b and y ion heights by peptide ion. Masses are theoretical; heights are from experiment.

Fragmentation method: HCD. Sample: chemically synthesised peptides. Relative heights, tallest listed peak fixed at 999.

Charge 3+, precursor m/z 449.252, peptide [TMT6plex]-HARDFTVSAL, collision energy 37
132.102 999 y1
203.139 279 y2
297.687 46 b3^2
355.201 616 b4^2
367.229 105 b1
428.735 232 b5^2
438.266 35 b2
479.259 906 b6^2
528.793 453 b7^2
572.309 813 b8^2
607.828 70 b9^2
856.463 35 b5
957.510 105 b6
1056.579 23 b7
1143.611 23 b8

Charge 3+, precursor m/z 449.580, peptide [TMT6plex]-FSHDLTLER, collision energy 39
175.119 689 y1
301.168 480 b3^2
304.162 110 y2
358.682 909 b4^2
377.239 410 b1
415.224 40 b5^2
417.246 270 y3
442.235 30 y7^2
464.271 999 b2
518.293 519 y4
586.811 30 b8^2
601.330 70 b3
631.377 420 y5
716.357 150 b4
746.404 290 y6

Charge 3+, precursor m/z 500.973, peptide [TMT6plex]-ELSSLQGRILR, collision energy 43
175.119 999 y1
279.198 20 y4^2
288.203 160 y2
307.708 60 y5^2
359.213 569 b1
371.738 40 y6^2
401.287 170 y3
428.280 50 y7^2
471.796 50 y8^2
472.297 380 b2
515.312 90 y9^2
550.817 230 b8^2
559.329 450 b3
571.854 210 y10^2
607.359 50 b9^2
614.410 30 y5
646.361 559 b4
663.901 60 b10^2
759.445 80 b5
887.504 20 b6
942.584 10 y8
944.525 20 b7
1029.616 30 y9
1142.700 20 y10

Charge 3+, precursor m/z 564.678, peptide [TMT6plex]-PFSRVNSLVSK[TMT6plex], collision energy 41
359.216 160 b4^2
376.276 500 y1
463.308 999 y2
465.772 60 b6^2
474.291 230 b2
509.288 160 b7^2
561.323 130 b3
562.376 639 y3
565.830 190 b8^2
609.872 40 y9^2
615.364 120 b9^2
658.880 40 b10^2
675.460 160 y4
683.406 60 y10^2
717.424 40 b4
762.492 160 y5
876.535 150 y6
930.536 40 b6
975.604 120 y7
1017.568 60 b7
1130.652 60 b8
1229.720 40 b9
1316.752 30 b10

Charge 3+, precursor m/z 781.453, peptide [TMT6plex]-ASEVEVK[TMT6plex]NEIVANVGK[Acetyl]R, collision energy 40
175.119 999 y1
301.207 480 b1
388.239 280 b2
402.246 210 y3
517.282 839 b3
601.363 340 b7^2
615.357 210 y5
616.350 390 b4
658.385 150 b8^2
686.394 370 y6
722.906 929 b9^2
745.393 849 b5
749.949 210 y11^2
779.448 460 b10^2
785.463 260 y7
828.982 300 b11^2
844.461 380 b6
898.547 410 y8
921.522 220 b13^2
1021.576 130 y16^2
1027.589 170 y9
1141.632 310 y10

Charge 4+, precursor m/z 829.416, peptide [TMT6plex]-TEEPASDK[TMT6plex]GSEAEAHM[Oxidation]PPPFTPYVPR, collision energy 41
175.119 90 y1
272.172 100 y2
316.182 20 y5^2
331.218 30 b1
460.260 140 b2
488.766 80 y8^2
537.293 400 y9^2
585.819 130 y10^2
589.303 290 b3
631.356 290 y5
658.859 120 b8^2
666.665 60 b15^3
687.369 100 b9^2
730.885 90 b10^2
732.404 140 y6
757.393 40 b5
795.407 360 b11^2
830.925 310 b12^2
844.425 20 b6
879.472 100 y7
895.446 999 b13^2
909.453 30 y23^3
930.965 869 b14^2
959.452 150 b7
976.525 460 y8
999.494 120 b15^2
1073.578 390 y9
1170.631 679 y10

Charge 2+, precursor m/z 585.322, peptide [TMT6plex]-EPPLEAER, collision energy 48
175.119 999 y1
304.162 60 y2
357.693 20 y6^2
359.213 849 b1
375.199 390 y3
406.219 10 y7^2
456.266 569 b2
504.241 90 y4
553.318 20 b3
617.325 80 y5
666.402 160 b4
714.378 180 y6
795.445 120 b5
811.431 480 y7
866.482 10 b6

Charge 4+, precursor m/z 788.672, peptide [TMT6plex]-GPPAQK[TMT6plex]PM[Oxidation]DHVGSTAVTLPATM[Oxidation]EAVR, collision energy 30
175.119 31 y1
345.224 31 y3
445.724 338 y8^2
502.266 46 y9^2
511.946 92 b10^3
519.329 108 b6^2
544.969 92 b11^3
563.976 77 b12^3
592.987 46 b13^3
626.670 92 b14^3
650.349 353 b15^3
683.371 353 b16^3
698.887 61 b9^2
717.054 292 b17^3
722.350 46 y6
754.749 108 b18^3
760.393 46 y15^2
767.416 184 b10^2
793.387 61 y7
816.950 46 b11^2
890.440 999 y8
975.019 61 b15^2
1003.524 77 y9
1024.554 61 b16^2
1075.077 61 b17^2
1104.572 184 y10
1131.620 61 b18^2
1203.640 61 y11
1274.677 31 y12

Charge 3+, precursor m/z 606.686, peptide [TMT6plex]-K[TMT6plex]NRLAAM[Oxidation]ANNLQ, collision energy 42
147.076 999 y1
260.160 196 y2
294.218 21 b1^2
429.290 144 b3^2
485.832 72 b4^2
521.350 155 b5^2
556.869 371 b6^2
587.428 41 b1
630.387 288 b7^2
665.905 103 b8^2
722.927 278 b9^2
779.948 227 b10^2